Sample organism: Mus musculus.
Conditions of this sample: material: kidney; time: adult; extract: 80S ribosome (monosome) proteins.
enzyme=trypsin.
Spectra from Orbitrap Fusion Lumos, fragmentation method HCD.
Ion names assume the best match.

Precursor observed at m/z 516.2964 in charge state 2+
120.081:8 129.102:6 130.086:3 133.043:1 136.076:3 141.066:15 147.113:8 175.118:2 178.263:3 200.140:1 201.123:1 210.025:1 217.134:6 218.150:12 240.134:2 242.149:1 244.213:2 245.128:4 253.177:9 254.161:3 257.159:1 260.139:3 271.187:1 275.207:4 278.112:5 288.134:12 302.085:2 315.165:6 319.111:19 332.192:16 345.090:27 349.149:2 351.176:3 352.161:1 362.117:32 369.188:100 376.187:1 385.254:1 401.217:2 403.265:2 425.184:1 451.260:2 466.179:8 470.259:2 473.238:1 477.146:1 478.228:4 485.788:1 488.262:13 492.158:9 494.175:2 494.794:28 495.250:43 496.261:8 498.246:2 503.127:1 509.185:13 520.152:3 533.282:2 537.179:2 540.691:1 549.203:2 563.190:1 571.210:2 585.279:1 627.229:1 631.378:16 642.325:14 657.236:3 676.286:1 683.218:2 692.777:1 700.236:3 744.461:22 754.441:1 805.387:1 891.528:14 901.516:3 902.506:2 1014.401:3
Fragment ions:
147.113: y1
275.207: y2
403.265: y3
631.378: y5
744.461: y6
891.528: y7
141.066: b1
288.134: b2
401.217: b3
129.102: y1-H2O
130.086: y1-NH3
385.254: y3-H2O
260.139: a2
120.081: imm(F)
What it could be: {"[+43.0058]-PFLDIQKK": 0.85, "other": 0.15}
PTMs: carbamylation on the N-terminus | Formula: C48H78N12O13 | Calculated monoisotopic mass: 1030.5811 Da | Mass error: -2.8 ppm | Matched intensity: 20% | Bond coverage: 6 of 7 | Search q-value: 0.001 | Taxon: Mus musculus